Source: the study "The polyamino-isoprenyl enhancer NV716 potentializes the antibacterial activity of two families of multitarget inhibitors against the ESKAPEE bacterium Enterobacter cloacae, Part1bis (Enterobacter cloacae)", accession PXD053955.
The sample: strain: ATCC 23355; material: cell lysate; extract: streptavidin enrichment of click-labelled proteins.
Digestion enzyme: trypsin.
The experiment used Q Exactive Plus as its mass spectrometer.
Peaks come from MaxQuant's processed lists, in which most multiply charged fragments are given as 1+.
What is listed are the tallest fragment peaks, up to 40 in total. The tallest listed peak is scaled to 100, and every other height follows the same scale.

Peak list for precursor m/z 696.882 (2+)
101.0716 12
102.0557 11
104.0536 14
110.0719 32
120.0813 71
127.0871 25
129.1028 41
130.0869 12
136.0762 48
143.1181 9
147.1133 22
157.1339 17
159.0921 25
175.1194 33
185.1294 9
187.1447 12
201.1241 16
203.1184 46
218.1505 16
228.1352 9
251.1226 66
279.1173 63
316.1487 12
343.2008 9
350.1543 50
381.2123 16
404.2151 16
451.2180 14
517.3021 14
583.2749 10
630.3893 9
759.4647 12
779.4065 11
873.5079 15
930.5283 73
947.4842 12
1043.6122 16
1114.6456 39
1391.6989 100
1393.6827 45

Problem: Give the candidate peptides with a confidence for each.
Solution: FMALGSGVIIDAAK [99%]

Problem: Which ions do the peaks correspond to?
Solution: 147.1133: y1 | 218.1505: y2 | 404.2151: y4 | 517.3021: y5 | 630.3893: y6 | 873.5079: y9 | 930.5283: y10 | 1043.6122: y11 | 1114.6456: y12 | 279.1173: b2 | 350.1543: b3 | 129.1028: y1-H2O | 130.0869: y1-NH3 | 201.1241: y2-NH3 | 251.1226: a2 | 157.1339: int AL-CO | 185.1294: int AL | 104.0536: imm. M | 120.0813: imm. F